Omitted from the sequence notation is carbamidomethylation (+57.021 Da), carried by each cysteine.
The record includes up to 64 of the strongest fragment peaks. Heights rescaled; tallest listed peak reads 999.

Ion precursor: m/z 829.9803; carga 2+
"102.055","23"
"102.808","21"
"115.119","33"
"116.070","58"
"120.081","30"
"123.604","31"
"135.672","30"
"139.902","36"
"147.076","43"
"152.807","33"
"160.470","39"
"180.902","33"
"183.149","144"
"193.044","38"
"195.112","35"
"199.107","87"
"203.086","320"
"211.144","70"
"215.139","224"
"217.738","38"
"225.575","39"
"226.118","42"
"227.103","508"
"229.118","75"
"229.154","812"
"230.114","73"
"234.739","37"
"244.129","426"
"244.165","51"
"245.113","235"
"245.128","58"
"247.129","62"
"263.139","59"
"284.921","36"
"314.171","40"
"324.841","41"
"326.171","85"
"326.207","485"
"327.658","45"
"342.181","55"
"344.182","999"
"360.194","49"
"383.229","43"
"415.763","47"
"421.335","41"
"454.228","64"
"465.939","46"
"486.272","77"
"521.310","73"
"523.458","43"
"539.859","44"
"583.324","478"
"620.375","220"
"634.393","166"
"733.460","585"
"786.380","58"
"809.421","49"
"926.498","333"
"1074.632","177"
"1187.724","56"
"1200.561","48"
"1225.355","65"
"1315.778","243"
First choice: no confident match
Precursor neutral mass: 1657.946 Da

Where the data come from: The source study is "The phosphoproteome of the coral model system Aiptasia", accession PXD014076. Taxonomy: Exaiptasia diaphana. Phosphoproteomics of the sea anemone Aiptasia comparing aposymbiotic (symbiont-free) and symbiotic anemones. Recorded for this sample: material: whole anemones; extract: TiO2 phosphopeptide enrichment after high pH fractionation. The proteins were cleaved with trypsin. The peak lists were processed by MaxQuant, which moves fragments of known charge to their 1+ m/z.